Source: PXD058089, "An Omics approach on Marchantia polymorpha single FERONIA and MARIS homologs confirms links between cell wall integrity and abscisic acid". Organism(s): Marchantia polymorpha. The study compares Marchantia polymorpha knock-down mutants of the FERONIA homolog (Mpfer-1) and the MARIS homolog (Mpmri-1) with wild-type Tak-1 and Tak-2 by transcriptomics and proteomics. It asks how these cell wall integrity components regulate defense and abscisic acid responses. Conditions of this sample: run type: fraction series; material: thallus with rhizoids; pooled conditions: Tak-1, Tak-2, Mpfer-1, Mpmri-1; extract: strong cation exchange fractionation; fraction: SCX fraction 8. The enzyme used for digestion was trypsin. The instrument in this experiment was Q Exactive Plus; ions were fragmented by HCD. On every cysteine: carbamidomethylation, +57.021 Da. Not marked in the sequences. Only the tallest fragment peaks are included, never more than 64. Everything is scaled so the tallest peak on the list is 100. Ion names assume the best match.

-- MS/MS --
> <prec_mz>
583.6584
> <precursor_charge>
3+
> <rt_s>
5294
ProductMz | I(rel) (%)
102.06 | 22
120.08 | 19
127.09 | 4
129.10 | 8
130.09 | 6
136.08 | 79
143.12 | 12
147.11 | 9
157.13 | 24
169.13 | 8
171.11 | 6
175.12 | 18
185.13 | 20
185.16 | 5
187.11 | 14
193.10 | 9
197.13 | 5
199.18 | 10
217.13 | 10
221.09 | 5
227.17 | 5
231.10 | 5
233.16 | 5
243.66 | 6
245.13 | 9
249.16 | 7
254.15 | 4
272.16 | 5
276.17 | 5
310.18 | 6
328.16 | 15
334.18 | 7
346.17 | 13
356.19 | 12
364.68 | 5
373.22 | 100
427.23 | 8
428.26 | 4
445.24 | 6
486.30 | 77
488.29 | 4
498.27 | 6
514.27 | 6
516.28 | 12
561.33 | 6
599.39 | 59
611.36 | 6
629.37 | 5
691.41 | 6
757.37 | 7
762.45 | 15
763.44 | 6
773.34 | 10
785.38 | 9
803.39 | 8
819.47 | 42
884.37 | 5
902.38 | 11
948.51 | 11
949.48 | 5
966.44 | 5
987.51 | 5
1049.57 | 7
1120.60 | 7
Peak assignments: {"y1 +R": 175.12, "y2 +T": 276.17, "y3 +P": 373.22, "y3++": 187.11, "y4 +L": 486.30, "y4++": 243.66, "y5 +L": 599.39, "y6 +Y": 762.45, "y7 +G": 819.47, "y8 +E": 948.51, "y9 +T": 1049.57, "y10 +A": 1120.60, "b2 +IA": 185.13, "b6": 629.37, "b10": 987.51, "y3-NH3": 356.19, "y9-H2O++": 516.28, "b6-H2O": 611.36, "a2": 157.13, "int VA-CO": 143.12, "int VA": 171.11, "int GY-CO": 193.10, "int LL-CO": 199.18, "int PF-CO": 217.13, "int GY": 221.09, "int LL": 227.17, "int TE": 231.10, "int PF": 245.13, "int TVA-H2O": 254.15, "int TVA": 272.16, "int PFT-H2O": 328.16, "int GYL": 334.18, "int PFT": 346.17, "int PFTV": 445.24, "imm. E": 102.06, "imm. F": 120.08, "imm. Y": 136.08}
Sequence: IAPFTVATEGYLLPTR
Probability correct: 99%
Elemental formula: C82H129N19O23; Calculated monoisotopic mass: 1747.9509 Da; Bond coverage: 11 of 15; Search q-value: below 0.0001; Protein match: Phosphatidic acid phosphatase type 2/haloperoxidase domain-containing protein (AXG93_909s1160, A0A176VHM0); Residues: 354-369; Observed mass: 1747.953 Da; Residues the ladder does not order: I1-A2, P3-V6